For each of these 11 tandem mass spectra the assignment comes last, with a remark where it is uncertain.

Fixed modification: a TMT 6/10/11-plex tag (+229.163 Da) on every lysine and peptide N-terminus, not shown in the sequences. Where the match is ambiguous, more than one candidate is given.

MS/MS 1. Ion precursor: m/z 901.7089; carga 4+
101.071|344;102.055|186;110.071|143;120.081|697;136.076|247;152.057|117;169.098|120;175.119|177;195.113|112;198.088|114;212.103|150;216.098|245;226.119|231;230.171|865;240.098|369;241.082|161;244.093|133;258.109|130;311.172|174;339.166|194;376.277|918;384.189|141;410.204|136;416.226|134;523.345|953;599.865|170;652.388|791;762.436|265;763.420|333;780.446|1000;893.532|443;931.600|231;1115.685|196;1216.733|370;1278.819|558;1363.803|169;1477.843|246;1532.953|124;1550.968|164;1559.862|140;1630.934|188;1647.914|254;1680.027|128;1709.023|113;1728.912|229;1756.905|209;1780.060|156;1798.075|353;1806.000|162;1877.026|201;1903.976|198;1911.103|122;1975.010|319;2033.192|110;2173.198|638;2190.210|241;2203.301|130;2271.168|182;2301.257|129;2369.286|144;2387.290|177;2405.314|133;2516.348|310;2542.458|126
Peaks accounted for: 376.277 y1 +K, 523.345 y2 +F, 652.388 y3 +E, 780.446 y4 +Q, 893.532 y5 +I, 1756.905 b10, 1903.976 b11 +F, 1975.010 b12 +A, 762.436 y4-H2O, 763.420 y4-NH3, 1278.819 b7-H3PO4, 1559.862 b9-H3PO4, 1806.000 b11-H3PO4, 1877.026 b12-H3PO4, 1728.912 a10, 198.088 QS-H2O internal, 216.098 QS internal, 226.119 PQ internal, 240.098 QE-H2O internal, 244.093 DQ internal, 258.109 QE internal, 101.071 imm(Q), 102.055 imm(E), 120.081 imm(F), 230.171 whole tag
Leading candidate: KRPQRAT[+79.9663]S[+79.9663]NVFAMFDQSQIQEFK
Match probability: 0.90
Modified residues: phosphorylation on T7 and phosphorylation on S8
Neutral mass: 3602.806 Da

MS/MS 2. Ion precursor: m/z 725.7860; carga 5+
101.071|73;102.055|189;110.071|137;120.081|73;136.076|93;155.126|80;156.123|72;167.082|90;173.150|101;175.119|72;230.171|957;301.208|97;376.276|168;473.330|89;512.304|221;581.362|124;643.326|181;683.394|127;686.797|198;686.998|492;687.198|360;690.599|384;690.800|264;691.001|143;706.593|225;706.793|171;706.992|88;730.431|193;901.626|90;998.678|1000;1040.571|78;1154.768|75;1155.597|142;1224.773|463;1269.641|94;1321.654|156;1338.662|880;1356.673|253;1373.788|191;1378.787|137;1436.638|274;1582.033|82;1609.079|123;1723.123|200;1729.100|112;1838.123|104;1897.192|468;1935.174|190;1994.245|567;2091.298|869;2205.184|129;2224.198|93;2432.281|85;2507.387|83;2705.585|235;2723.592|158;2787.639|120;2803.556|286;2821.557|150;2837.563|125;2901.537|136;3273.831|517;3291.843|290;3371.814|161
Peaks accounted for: 376.276 y1 +K, 901.626 y4 +PKA, 998.678 y5 +P, 1224.773 y7 +PE, 1582.033 y8 +K, 1729.100 y9 +F, 1897.192 y11 +PA, 1994.245 y12 +P, 2091.298 y13 +P, 1378.787 y18++, 301.208 b1 +A, 643.326 b5-H3PO4, 1040.571 b8-H3PO4, 1155.597 b9-H3PO4, 1269.641 b10-H3PO4, 1436.638 b11-H3PO4, 101.071 imm(Q), 102.055 imm(E), 120.081 imm(F), 230.171 whole tag
Leading candidate: AAS[+79.9663]SDQLRDNS[+79.9663]PPPAFKPEPPKAK
Match probability: 0.50
Also possible: AASS[+79.9663]DQLRDNS[+79.9663]PPPAFKPEPPKAK 0.50
The site of the modification is ambiguous.
Protein's organism: Homo sapiens
Neutral mass: 3623.894 Da

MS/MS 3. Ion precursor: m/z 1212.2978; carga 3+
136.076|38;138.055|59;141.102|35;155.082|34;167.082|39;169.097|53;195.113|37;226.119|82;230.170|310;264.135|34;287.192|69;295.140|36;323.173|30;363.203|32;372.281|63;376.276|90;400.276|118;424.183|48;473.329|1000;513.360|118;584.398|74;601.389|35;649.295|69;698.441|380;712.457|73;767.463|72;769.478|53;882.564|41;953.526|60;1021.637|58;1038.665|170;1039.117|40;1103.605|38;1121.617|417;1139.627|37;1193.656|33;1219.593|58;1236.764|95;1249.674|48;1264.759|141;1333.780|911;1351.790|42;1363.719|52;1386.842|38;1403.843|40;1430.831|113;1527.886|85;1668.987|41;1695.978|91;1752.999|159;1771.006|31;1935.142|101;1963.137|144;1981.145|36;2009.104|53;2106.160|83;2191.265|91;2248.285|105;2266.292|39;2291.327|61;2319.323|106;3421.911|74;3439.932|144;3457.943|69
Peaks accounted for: 376.276 y1 +K, 473.329 y2 +P, 601.389 y3 +Q, 698.441 y4 +P, 1219.593 y9, 287.192 b1 +G, 400.276 b2 +L, 513.360 b3 +L, 584.398 b4 +A, 712.457 b5 +Q, 769.478 b6 +G, 882.564 b7 +L, 1038.665 b8 +R, 1264.759 b10 +PE, 767.463 y5-H3PO4, 953.526 y7-H3PO4, 1121.617 y9-H3PO4, 1249.674 y11-H3PO4, 1363.719 y12-H3PO4, 2009.104 y19-H3PO4, 2106.160 y20-H3PO4, 1021.637 b8-NH3, 1333.780 b11-H3PO4, 1430.831 b12-H3PO4, 1527.886 b13-H3PO4, 1695.978 b15-H3PO4, 1752.999 b16-H3PO4, 1963.137 b18-H3PO4, 372.281 a2, 1236.764 a10, 141.102 PA-CO internal, 155.082 GP internal, 169.097 PA internal, 195.113 PP internal, 226.119 PQ internal, 323.173 PQP internal, 363.203 PPPA internal, 230.170 whole tag
Leading candidate: GLLAQGLRPES[+79.9663]PPPAGPLLNGAPAGES[+79.9663]PQPK
Match probability: 0.99
Modified residues: phosphorylation on S11 and phosphorylation on S27
Protein's organism: Homo sapiens
Neutral mass: 3633.872 Da

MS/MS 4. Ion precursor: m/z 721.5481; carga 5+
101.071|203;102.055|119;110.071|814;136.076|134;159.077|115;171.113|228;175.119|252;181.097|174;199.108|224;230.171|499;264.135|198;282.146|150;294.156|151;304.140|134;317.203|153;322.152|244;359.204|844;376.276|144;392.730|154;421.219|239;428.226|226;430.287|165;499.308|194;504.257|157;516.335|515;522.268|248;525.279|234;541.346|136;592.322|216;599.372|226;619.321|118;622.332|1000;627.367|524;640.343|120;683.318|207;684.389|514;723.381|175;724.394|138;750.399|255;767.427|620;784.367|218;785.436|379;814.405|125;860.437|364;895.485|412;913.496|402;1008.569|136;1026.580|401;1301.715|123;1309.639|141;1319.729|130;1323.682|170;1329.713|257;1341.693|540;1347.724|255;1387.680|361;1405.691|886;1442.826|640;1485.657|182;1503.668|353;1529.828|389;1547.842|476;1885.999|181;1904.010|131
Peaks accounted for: 175.119 y1 +R, 359.204 y3 +PS, 1503.668 y13, 317.203 b1 +S, 430.287 b2 +L, 428.226 y4-H3PO4, 525.279 y5-H3PO4, 622.332 y6-H3PO4, 723.381 y7-H3PO4, 860.437 y8-H3PO4, 1405.691 y13-H3PO4, 1485.657 y13-H2O, 499.308 b3-H3PO4, 627.367 b4-H3PO4, 684.389 b5-H3PO4, 785.436 b6-H3PO4, 913.496 b7-H3PO4, 1026.580 b8-H3PO4, 1347.724 b11-H3PO4, 1547.842 b13-H3PO4, 814.405 b13-H2O++, 1904.010 b17-H3PO4, 159.077 GT internal, 171.113 TP-CO internal, 181.097 TP-H2O internal, 199.108 TP internal, 304.140 PSH-H2O internal, 322.152 PSH internal, 421.219 PSHV internal, 522.268 PSHVT internal, 619.321 PSHVTP internal, 683.318 PTM[+15.9949]SLH internal, 101.071 imm(Q), 110.071 imm(H), 230.171 whole tag
Leading candidate: SLS[+79.9663]QGTQLPSHVTPTTGVPTM[+15.9949]SLHTPPS[+79.9663]PSR
Match probability: 0.95
Modified residues: phosphorylation on S3, oxidation on M21 and phosphorylation on S28
Protein's organism: Homo sapiens
Neutral mass: 3602.704 Da

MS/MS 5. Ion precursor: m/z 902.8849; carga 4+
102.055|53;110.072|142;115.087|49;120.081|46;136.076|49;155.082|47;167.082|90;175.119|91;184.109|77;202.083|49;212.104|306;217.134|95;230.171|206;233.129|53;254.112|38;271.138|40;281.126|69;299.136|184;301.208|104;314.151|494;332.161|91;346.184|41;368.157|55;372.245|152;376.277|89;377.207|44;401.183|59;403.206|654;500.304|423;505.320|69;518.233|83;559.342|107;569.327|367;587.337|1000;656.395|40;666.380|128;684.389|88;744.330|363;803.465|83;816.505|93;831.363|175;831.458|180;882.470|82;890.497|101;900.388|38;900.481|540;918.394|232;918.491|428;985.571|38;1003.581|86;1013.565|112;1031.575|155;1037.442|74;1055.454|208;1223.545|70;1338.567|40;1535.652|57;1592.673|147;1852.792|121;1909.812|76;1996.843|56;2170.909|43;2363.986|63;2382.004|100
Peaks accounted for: 175.119 y1 +R, 346.184 y4 +GGG, 403.206 y5 +G, 518.233 y6 +D, 744.330 y8 +PE, 831.363 y9 +S, 918.394 y10 +S, 1055.454 y11 +H, 301.208 b1 +A, 372.245 b2 +A, 500.304 b3 +Q, 587.337 b4 +S, 684.389 b5 +P, 831.458 b6 +F, 918.491 b7 +S, 1031.575 b8 +I, 900.388 y10-H2O, 1037.442 y11-H2O, 1223.545 y13-H3PO4, 1338.567 y14-H3PO4, 569.327 b4-H2O, 666.380 b5-H2O, 900.481 b7-H2O, 1013.565 b8-H2O, 559.342 a4, 656.395 a5, 803.465 a6, 890.497 a7, 1003.581 a8, 155.082 GP internal, 184.109 PN-CO internal, 212.104 PN internal, 314.151 SPF-H2O internal, 332.161 SPF internal, 102.055 imm(E), 110.072 imm(H), 120.081 imm(F), 136.076 imm(Y), 230.171 whole tag
Leading candidate: AAQSPFSIPNS[+79.9663]SSGPYGSQDS[+79.9663]VHSSPEDGGGGR
Match probability: 0.20
Also possible: AAQSPFSIPNSSSGPYGS[+79.9663]QDS[+79.9663]VHSSPEDGGGGR 0.20; AAQSPFSIPNSS[+79.9663]SGPYGSQDS[+79.9663]VHSSPEDGGGGR 0.20; AAQSPFSIPNSSS[+79.9663]GPYGSQDS[+79.9663]VHSSPEDGGGGR 0.15
The site of the modification is ambiguous.
Neutral mass: 3607.510 Da

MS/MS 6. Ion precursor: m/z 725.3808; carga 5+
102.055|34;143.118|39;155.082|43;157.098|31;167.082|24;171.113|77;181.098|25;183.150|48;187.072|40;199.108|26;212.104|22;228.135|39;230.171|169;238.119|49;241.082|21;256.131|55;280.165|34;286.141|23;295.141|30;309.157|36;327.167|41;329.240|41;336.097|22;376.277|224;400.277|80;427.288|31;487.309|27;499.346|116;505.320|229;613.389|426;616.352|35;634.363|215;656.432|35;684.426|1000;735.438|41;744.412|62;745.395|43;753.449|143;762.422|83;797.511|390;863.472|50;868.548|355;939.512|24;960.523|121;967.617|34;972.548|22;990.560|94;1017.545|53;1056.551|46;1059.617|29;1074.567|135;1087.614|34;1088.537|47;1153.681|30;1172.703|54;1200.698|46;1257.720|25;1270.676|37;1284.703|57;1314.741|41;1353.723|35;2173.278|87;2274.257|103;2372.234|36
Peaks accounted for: 376.277 y1 +K, 505.320 y2 +E, 634.363 y3 +E, 762.422 y4 +Q, 863.472 y5 +T, 960.523 y6 +P, 1017.545 y7 +G, 1074.567 y8 +G, 1284.703 y10 +PI, 329.240 b1 +V, 400.277 b2 +A, 499.346 b3 +V, 613.389 b4 +N, 684.426 b5 +A, 797.511 b6 +L, 868.548 b7 +A, 967.617 b8 +V, 1153.681 b10 +GE, 487.309 y2-H2O, 616.352 y3-H2O, 744.412 y4-H2O, 745.395 y4-NH3, 1056.551 y8-H2O, 1353.723 y11-H3PO4, 2372.234 y19-H3PO4, 656.432 a5, 143.118 AV-CO internal, 155.082 PG internal, 157.098 VG internal, 171.113 AV internal, 181.098 PT-H2O internal, 187.072 GE internal, 199.108 PT internal, 212.104 GGP internal, 228.135 AVG internal, 238.119 PGT-H2O internal, 256.131 PGT internal, 286.141 VGE internal, 309.157 PTQ-H2O internal, 327.167 PTQ internal, 336.097 PAS[+79.9663] internal, 102.055 imm(E), 230.171 whole tag
Leading candidate: VAVNALAVGEPGTAS[+79.9663]KPAS[+79.9663]PIGGPTQEEK
Match probability: 0.55
Also possible: VAVNALAVGEPGT[+79.9663]ASKPAS[+79.9663]PIGGPTQEEK 0.40
The site of the modification is ambiguous.
Protein's organism: Homo sapiens
Neutral mass: 3621.868 Da

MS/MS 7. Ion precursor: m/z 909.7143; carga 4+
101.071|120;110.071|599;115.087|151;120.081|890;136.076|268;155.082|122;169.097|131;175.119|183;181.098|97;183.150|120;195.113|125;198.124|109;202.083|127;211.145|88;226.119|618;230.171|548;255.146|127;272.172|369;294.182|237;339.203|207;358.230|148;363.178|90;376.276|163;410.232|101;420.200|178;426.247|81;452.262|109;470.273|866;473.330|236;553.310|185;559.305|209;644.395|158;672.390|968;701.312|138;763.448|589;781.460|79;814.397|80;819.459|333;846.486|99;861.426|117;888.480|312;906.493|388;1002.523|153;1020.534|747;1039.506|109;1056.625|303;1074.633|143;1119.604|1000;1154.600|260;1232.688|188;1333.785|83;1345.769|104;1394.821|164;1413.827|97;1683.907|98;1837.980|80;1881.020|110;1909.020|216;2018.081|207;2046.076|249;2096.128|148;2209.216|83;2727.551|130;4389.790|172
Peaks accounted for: 175.119 y1 +R, 272.172 y2 +P, 470.273 y4 +PT, 861.426 y7 +PLT[+79.9663], 358.230 b1 +Q, 559.305 b4 +GSG, 672.390 b5 +L, 819.459 b6 +F, 906.493 b7 +S, 1020.534 b8 +N, 1119.604 b9 +V, 1232.688 b10 +L, 1345.769 b11 +I, 1683.907 b15, 1837.980 b17 +PG, 1909.020 b18 +A, 2046.076 b19 +H, 255.146 y2-NH3, 452.262 y4-H2O, 553.310 y5-H3PO4, 763.448 y7-H3PO4, 888.480 b7-H2O, 1002.523 b8-H2O, 644.395 a5, 1881.020 a18, 2018.081 a19, 155.082 GP internal, 183.150 LP-CO internal, 198.124 PQ-CO internal, 202.083 SN internal, 211.145 LP internal, 226.119 PQ internal, 339.203 PQL internal, 363.178 HPQ internal, 101.071 imm(Q), 110.071 imm(H), 120.081 imm(F), 230.171 whole tag
Leading candidate: QGSGLFSNVLISGHGPGAHPQLPLT[+79.9663]PLT[+79.9663]PTPR
Match probability: 0.98
Modified residues: phosphorylation on T25 and phosphorylation on T28
Protein's organism: Homo sapiens
Neutral mass: 3634.828 Da

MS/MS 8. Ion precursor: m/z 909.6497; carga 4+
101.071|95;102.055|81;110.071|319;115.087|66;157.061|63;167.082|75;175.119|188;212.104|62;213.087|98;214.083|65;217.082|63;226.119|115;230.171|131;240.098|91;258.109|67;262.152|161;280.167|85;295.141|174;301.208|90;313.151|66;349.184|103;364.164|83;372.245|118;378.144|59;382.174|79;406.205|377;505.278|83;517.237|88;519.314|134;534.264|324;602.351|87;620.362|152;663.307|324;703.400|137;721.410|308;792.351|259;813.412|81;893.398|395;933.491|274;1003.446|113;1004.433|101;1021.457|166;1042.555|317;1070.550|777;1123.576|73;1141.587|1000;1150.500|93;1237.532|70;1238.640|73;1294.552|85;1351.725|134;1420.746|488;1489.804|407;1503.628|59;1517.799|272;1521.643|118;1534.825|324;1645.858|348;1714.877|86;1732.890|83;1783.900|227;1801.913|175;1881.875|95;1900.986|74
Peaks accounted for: 175.119 y1 +R, 262.152 y2 +S, 349.184 y3 +S, 406.205 y4 +G, 534.264 y5 +Q, 663.307 y6 +E, 792.351 y7 +E, 893.398 y8 +T, 1021.457 y9 +Q, 1150.500 y10 +E, 1237.532 y11 +S, 1294.552 y12 +G, 301.208 b1 +A, 372.245 b2 +A, 519.314 b3 +F, 620.362 b4 +T, 721.410 b5 +T, 933.491 b7 +PD, 1070.550 b8 +H, 1141.587 b9 +A, 1238.640 b10 +P, 1351.725 b11 +L, 517.237 y5-NH3, 1003.446 y9-H2O, 1004.433 y9-NH3, 1521.643 y15-H3PO4, 602.351 b4-H2O, 703.400 b5-H2O, 1123.576 b9-H2O, 1420.746 b12-H3PO4, 1517.799 b13-H3PO4, 1645.858 b14-H3PO4, 1732.890 b15-H3PO4, 1042.555 a8, 213.087 PD internal, 217.082 SE internal, 226.119 PQ internal, 240.098 EQ-H2O internal, 258.109 EQ internal, 295.141 PQS-H2O internal, 313.151 PQS internal, 378.144 PLS[+79.9663] internal, 101.071 imm(Q), 102.055 imm(E), 110.071 imm(H), 230.171 whole tag
Leading candidate: AAFTTPDHAPLS[+79.9663]PQSSVAS[+79.9663]SGSEQTEEQGSSR
Match probability: 0.35
Also possible: AAFTTPDHAPLS[+79.9663]PQSSVASS[+79.9663]GSEQTEEQGSSR 0.35; AAFTTPDHAPLS[+79.9663]PQSS[+79.9663]VASSGSEQTEEQGSSR 0.15
The site of the modification is ambiguous.
Protein's organism: Homo sapiens
Neutral mass: 3634.570 Da

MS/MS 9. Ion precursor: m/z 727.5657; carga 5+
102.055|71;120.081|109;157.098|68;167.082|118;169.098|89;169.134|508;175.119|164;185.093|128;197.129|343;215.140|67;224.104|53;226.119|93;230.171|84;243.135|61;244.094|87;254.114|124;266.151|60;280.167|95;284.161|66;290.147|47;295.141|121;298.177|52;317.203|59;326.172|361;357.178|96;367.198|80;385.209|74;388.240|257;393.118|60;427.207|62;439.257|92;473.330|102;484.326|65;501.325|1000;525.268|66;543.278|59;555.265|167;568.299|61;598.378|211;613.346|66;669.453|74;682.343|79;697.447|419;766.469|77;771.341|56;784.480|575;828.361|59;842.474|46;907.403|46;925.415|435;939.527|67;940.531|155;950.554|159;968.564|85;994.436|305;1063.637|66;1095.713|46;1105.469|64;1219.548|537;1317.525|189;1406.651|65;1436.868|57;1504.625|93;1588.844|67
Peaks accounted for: 175.119 y1 +R, 290.147 y2 +D, 427.207 y3 +H, 555.265 y4 +Q, 224.104 y5+++ +D, 771.341 y6 +T, 828.361 y7 +G, 925.415 y8 +P, 1317.525 y11 +PQS[+79.9663], 317.203 b1 +S, 388.240 b2 +A, 501.325 b3 +L, 598.378 b4 +P, 697.447 b5 +V, 784.480 b6 +S, 968.564 b8 +PS, 907.403 y8-H2O, 994.436 y9-H3PO4, 1219.548 y11-H3PO4, 766.469 b6-H2O, 950.554 b8-H2O, 1063.637 b9-H2O, 473.330 a3, 669.453 a5, 157.098 SP-CO internal, 167.082 SP-H2O internal, 169.098 AP internal, 169.134 PV-CO internal, 185.093 SP internal, 197.129 PV internal, 215.140 EI-CO internal, 226.119 PQ internal, 243.135 EI internal, 244.094 EN internal, 266.151 PVS-H2O internal, 280.167 PSI-H2O internal, 284.161 PVS internal, 298.177 PSI internal, 326.172 PVE internal, 357.178 IEN internal, 385.209 SPSI internal, 393.118 PQS[+79.9663] internal, 439.257 PVEI internal, 543.278 PSISSA internal, 568.299 PVEIE internal, 682.343 PVEIEN internal, 102.055 imm(E), 230.171 whole tag
Leading candidate: SALPVSPSISSAPVPVEIENLPQS[+79.9663]PGTDQHDR
Match probability: 0.99
Modified residues: phosphorylation on S24
Protein's organism: Homo sapiens
Neutral mass: 3632.792 Da

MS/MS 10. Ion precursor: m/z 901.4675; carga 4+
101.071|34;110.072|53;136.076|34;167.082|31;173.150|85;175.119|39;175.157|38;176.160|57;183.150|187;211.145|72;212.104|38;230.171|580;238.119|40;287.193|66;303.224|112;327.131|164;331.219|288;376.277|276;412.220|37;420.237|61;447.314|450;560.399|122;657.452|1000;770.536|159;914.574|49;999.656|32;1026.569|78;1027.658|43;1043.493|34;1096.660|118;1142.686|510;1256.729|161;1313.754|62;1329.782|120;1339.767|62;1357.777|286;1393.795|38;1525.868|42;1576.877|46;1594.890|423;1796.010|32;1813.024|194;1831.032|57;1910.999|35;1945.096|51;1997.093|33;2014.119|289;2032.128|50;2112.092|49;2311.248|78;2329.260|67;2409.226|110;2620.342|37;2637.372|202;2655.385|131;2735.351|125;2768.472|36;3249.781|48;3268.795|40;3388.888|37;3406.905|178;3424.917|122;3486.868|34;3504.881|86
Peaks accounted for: 376.277 y1 +K, 447.314 y2 +A, 560.399 y3 +I, 657.452 y4 +P, 770.536 y5 +I, 1096.660 y8 +PND, 1393.795 y11 +PAE, 1910.999 y15, 331.219 b1 +T, 914.574 b4 +PEK, 1027.658 b5 +L, 1142.686 b6 +D, 1256.729 b7 +N, 1357.777 b8 +T, 1525.868 b10 +PA, 1813.024 y15-H3PO4, 1339.767 b8-H2O, 1594.890 b11-H3PO4, 1945.096 b14-H3PO4, 2112.092 b15-H3PO4, 2409.226 b18-H3PO4, 2620.342 b20-H3PO4, 2735.351 b21-H3PO4, 303.224 a1, 999.656 a5, 1329.782 a8, 183.150 IP-CO internal, 211.145 IP internal, 212.104 PN internal, 327.131 PND internal, 230.171 whole tag
Leading candidate: TPEKLDNTPAS[+79.9663]PPRS[+79.9663]PAEPNDIPIAK
Match probability: 0.99
Modified residues: phosphorylation on S11 and phosphorylation on S15
Protein's organism: Homo sapiens
Neutral mass: 3601.841 Da

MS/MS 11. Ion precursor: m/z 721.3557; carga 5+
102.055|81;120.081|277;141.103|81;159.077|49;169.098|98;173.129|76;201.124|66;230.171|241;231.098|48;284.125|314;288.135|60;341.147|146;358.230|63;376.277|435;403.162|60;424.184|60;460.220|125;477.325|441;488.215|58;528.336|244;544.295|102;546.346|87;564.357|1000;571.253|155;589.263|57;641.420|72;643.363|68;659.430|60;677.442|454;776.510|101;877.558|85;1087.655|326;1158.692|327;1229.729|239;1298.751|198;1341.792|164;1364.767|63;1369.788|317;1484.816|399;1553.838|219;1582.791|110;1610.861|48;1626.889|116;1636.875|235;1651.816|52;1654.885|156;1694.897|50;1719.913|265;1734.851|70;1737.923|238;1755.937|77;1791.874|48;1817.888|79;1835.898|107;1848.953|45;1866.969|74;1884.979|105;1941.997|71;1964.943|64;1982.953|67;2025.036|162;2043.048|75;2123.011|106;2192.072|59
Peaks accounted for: 376.277 y1 +K, 477.325 y2 +T, 564.357 y3 +S, 677.442 y4 +L, 776.510 y5 +V, 877.558 y6 +T, 1364.767 y11, 358.230 b1 +Q, 544.295 b3 +GE, 643.363 b4 +V, 1087.655 b6 +SK, 1158.692 b7 +A, 1229.729 b8 +A, 1582.791 b11 +S[+79.9663]AD, 546.346 y3-H2O, 659.430 y4-H2O, 1298.751 b9-H3PO4, 1369.788 b10-H3PO4, 1484.816 b11-H3PO4, 1651.816 b12-H3PO4, 1982.953 b15-H3PO4, 141.103 PA-CO internal, 159.077 GT internal, 169.098 PA internal, 173.129 TV-CO internal, 201.124 TV internal, 231.098 TE internal, 284.125 PAD internal, 341.147 PADG internal, 488.215 PADGF internal, 589.263 PADGFT internal, 102.055 imm(E), 120.081 imm(F), 230.171 whole tag
Leading candidate: QGEVSKAAS[+79.9663]ADS[+79.9663]TTEGTPADGFTVLSTK
Match probability: 0.60
Also possible: QGEVSKAAS[+79.9663]ADSTTEGT[+79.9663]PADGFTVLSTK 0.15; QGEVSKAAS[+79.9663]ADST[+79.9663]TEGTPADGFTVLSTK 0.10; QGEVSKAAS[+79.9663]ADSTT[+79.9663]EGTPADGFTVLSTK 0.10
The site of the modification is ambiguous.
Protein's organism: Homo sapiens
Neutral mass: 3601.742 Da

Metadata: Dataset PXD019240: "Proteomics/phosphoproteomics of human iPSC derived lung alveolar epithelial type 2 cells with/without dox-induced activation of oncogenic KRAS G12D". The sample is from Homo sapiens. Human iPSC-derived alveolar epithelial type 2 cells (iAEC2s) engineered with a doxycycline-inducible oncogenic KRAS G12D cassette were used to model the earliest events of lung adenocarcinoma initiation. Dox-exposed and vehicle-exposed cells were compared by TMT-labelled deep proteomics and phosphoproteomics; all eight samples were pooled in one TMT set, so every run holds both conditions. Sample conditions: strain: iPSC line with NKX2-1 GFP and SFTPC tdTomato reporters; material: iPSC-derived alveolar epithelial type 2 cells; genotype: doxycycline-inducible KRAS G12D in AAVS1; extract: phosphopeptide enrichment; tmt mix: doxycycline vs vehicle. Proteolytic enzyme: trypsin. The instrument in this experiment was Q Exactive HF-X. The software merged each recognised isotope cluster into one peak at charge 1.